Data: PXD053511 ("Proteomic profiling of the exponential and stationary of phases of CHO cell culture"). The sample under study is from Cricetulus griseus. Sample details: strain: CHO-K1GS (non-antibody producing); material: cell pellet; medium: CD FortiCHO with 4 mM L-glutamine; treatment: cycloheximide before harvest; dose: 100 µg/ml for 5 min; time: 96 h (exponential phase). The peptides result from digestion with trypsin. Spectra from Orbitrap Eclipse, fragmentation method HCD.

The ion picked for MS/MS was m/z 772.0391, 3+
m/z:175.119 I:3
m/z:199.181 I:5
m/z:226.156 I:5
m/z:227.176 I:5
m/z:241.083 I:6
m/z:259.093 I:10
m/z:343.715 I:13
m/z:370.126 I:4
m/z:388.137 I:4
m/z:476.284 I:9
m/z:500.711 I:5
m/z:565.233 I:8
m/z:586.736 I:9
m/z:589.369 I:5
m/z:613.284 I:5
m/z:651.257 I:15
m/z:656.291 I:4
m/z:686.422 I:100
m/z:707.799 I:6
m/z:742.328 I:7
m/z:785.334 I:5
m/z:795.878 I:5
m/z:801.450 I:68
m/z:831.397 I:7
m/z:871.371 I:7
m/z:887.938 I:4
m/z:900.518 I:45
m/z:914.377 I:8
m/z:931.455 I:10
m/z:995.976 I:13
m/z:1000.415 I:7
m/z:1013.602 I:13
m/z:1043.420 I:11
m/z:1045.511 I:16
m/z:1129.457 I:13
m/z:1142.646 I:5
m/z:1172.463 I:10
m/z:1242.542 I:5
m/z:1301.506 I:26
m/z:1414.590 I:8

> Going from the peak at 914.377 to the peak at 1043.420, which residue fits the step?
The distance between the peaks is 129.043, which fits the residue mass of glutamate (E), 129.043.

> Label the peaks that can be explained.
686.42 y6, 801.45 y7, 900.52 y8, 1301.51 b11, 651.26 b11++, 343.72 y6++, 1013.60 y9, 1043.42 b9, 259.09 int(EE), 1172.46 b10, 586.74 b10++, 476.28 y4, 1414.59 b12, 914.38 b8, 742.33 int(PKEEEE), 707.80 b12++, 241.08 int(EE-H2O), 1142.65 y10, 785.33 b7, 613.28 int(PKEEE), 589.37 y5, 226.16 int(PK), 370.13 int(EEE-H2O), 656.29 b6, 388.14 int(EEE), 175.12 y1

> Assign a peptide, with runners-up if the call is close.
GDPKEEEEEEELVDPLTTVR
Conf.: 99%

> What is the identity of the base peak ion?
Peak at m/z 686.422, assigned y6: the last 6 residues (PLTTVR), charge 1+.

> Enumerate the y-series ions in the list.
y1, y4, y5, y6, y7, y8, y9 and y10.

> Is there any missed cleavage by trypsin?
1 found, after K4.